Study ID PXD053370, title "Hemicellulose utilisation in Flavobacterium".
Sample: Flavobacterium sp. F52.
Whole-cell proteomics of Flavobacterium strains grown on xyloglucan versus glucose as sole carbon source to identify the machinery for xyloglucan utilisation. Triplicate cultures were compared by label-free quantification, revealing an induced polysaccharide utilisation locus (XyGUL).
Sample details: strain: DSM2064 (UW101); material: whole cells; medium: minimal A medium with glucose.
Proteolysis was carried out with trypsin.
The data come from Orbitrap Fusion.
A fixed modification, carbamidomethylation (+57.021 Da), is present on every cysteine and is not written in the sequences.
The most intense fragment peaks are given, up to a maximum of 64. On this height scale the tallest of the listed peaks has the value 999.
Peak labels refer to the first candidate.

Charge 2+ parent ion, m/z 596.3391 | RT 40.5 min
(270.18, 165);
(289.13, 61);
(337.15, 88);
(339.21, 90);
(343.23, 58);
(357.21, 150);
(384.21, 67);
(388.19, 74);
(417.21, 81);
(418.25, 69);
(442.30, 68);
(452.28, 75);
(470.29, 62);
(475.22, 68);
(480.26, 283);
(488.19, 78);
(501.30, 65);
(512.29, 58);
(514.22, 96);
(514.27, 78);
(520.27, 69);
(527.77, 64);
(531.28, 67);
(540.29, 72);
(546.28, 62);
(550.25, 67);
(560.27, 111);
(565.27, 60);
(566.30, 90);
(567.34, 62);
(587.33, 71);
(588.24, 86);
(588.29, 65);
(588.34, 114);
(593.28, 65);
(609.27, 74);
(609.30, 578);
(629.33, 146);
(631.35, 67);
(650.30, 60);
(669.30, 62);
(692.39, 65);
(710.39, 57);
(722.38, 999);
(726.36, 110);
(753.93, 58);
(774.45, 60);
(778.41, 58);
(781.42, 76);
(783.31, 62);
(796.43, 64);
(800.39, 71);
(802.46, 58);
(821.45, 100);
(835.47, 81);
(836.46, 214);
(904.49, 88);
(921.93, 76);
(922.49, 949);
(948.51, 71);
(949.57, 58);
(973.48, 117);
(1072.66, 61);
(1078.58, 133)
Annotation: y4 480.26; y5 609.30; y6 722.38; y7 835.47; y8 922.49; y10 1078.58; b3 270.18; b4 357.21; b5 470.29; y8-H2O 904.49; y10-NH3++ 531.28; b4-H2O 339.21; b5-H2O 452.28; a5 442.30; precursor-H2O++ 587.33
Putative peptide: LGVSILEFGTR, probability 99%
PTMs: none
Molecular formula: C54H90N14O16
Mass error: -1.9 ppm
Share of listed intensity explained: 51%
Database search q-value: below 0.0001
Measured neutral mass: 1190.664 Da
Order not fixed by the main ion series: G2-V3, F8-R11